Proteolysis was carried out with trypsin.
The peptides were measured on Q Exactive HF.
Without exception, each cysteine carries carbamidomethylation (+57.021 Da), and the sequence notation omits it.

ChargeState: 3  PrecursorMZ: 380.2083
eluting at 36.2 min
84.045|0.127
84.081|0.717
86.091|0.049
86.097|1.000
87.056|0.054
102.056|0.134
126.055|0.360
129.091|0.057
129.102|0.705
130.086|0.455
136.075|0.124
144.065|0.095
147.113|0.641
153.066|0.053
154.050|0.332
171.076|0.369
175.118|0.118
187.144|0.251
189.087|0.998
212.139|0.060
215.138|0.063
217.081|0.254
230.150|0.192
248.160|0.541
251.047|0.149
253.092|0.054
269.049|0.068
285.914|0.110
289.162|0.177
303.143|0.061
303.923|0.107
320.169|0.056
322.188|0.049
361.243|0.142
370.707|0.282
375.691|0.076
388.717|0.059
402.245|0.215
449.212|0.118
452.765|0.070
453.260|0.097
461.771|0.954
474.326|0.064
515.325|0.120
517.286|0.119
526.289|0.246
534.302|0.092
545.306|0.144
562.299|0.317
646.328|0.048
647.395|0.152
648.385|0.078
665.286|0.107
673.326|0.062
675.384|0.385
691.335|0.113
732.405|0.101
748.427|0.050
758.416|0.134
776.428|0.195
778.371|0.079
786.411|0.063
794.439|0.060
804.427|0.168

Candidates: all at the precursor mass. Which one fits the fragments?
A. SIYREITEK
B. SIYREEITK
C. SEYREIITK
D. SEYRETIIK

Answer C: SEYREIITK. How many b and y ions match? 2 for A, 5 for B, 9 for C and 7 for D.

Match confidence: 99%
Fragment annotation:
m/z 84.05: imm. E-H2O
m/z 84.08: imm. K-NH3
m/z 86.10: imm. L/I
m/z 102.06: imm. E
m/z 129.10: y1-H2O
m/z 130.09: y1-NH3
m/z 136.08: imm. Y
m/z 147.11: y1
m/z 187.14: int. IT-CO
m/z 189.09: a2
m/z 215.14: int. IT
m/z 217.08: b2
m/z 230.15: y2-H2O
m/z 248.16: y2
m/z 320.17: int. YR
m/z 361.24: y3
m/z 449.21: int. EYR
m/z 452.77: y7-H2O^2
m/z 453.26: y7-NH3^2
m/z 461.77: y7^2
m/z 474.33: y4
m/z 517.29: y8-H2O^2
m/z 526.29: y8^2
m/z 562.30: int. YREI
m/z 665.29: b5
m/z 778.37: b6